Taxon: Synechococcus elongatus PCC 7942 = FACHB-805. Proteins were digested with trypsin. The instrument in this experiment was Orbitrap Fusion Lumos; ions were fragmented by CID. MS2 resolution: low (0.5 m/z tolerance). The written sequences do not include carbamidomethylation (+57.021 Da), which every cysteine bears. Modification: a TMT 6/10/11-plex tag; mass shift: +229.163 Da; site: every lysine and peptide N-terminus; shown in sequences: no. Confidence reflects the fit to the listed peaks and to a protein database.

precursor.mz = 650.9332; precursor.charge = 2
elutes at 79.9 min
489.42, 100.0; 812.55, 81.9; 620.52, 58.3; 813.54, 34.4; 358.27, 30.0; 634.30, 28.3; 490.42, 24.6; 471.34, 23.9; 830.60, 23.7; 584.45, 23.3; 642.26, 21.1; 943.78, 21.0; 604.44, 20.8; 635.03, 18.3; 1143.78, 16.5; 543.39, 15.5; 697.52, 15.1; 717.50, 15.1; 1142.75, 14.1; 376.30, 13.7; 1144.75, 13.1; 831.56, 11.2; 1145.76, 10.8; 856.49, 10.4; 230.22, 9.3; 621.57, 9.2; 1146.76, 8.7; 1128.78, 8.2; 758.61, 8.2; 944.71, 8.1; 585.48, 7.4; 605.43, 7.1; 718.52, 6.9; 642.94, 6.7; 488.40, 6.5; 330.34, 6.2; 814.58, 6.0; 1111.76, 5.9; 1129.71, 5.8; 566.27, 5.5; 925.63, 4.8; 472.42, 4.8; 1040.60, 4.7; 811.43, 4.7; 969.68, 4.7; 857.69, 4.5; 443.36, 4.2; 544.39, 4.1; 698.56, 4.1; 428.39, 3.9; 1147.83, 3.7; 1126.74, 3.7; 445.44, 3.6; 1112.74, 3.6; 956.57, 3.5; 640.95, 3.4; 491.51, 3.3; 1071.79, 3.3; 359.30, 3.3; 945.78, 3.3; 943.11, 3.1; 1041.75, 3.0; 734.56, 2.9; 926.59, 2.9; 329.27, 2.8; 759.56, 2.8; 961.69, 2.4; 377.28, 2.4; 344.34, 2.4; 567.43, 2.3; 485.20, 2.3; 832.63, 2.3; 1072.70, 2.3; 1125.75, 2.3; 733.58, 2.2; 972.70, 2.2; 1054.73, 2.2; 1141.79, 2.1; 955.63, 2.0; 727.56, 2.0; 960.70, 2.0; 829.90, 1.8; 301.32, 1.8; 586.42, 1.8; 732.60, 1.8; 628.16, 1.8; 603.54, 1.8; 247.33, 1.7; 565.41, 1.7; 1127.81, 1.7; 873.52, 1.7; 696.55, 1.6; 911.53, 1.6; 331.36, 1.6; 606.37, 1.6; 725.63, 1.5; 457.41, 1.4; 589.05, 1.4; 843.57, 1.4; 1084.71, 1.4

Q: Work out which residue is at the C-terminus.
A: K = lysine.

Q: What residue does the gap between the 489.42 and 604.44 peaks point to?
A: Between the peaks lies a gap of 115.02, matching aspartate (D), for which the residue mass is 115.03.

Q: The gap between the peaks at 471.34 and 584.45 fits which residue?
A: For a gap of 113.11, the match is leucine or isoleucine (L/I), with residue mass 113.08.

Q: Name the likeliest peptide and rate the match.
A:
- QILLDLK	99%

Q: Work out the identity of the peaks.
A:
376.30 → y1
489.42 → y2
604.44 → y3
717.50 → y4
830.60 → y5
943.78 → y6
358.27 → b1
471.34 → b2
584.45 → b3
697.52 → b4
812.55 → b5
330.34 → a1
443.36 → a2
642.26 → precursor-H2O++
377.28 → y1 isotope
490.42 → y2 isotope
585.48 → b3 isotope
605.43 → y3 isotope
698.56 → b4 isotope
718.52 → y4 isotope
813.54 → b5 isotope
831.56 → y5 isotope
944.71 → y6 isotope

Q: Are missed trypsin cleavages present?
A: There are none.